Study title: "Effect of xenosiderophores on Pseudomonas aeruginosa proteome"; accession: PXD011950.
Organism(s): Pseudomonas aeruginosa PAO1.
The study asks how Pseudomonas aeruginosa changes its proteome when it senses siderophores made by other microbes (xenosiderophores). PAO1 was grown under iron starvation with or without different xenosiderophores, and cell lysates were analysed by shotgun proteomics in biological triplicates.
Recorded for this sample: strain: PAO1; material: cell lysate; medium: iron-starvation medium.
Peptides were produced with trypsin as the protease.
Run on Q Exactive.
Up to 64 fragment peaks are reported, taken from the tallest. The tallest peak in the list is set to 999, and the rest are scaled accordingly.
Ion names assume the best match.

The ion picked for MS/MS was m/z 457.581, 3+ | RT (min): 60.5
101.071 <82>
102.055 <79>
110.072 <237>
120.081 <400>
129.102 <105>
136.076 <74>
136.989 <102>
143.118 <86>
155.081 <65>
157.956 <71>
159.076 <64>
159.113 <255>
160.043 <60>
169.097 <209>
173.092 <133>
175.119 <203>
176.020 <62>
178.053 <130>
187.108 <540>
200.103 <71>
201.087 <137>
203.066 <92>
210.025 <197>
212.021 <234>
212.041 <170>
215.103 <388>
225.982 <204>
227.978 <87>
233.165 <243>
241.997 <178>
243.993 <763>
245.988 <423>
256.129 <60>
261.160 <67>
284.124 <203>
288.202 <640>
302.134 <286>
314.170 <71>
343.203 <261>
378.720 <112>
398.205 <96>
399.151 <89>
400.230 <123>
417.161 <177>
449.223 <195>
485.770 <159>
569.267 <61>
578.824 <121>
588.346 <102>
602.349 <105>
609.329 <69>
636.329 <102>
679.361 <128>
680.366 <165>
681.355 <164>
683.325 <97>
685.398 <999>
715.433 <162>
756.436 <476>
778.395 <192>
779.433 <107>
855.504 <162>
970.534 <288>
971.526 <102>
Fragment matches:
m/z 155.081: PG internal
m/z 169.097: AP internal
m/z 175.119: y1
m/z 187.108: a2
m/z 203.066: DS internal
m/z 215.103: b2
m/z 284.124: b3-H2O
m/z 288.202: y2
m/z 302.134: b3
m/z 314.170: VDV internal
m/z 343.203: y6^2
m/z 378.720: y7^2
m/z 398.205: PGKD internal
m/z 417.161: DSVD internal
m/z 485.770: y9^2
m/z 578.824: y11^2
m/z 588.346: y5
m/z 636.329: y12^2
m/z 685.398: y6
m/z 756.436: y7
m/z 855.504: y8
m/z 970.534: y9
Shortlist:
1. VDSVDVAPGKDLR: confident
PTMs: none | Calculated mass: 1369.7201 Da | Cleavages seen: 10 of 12 | Source protein: Copper chaperone PCu(A)C (PA3785, Q9HXL0) | Species: Pseudomonas aeruginosa | Neutral mass: 1369.721 Da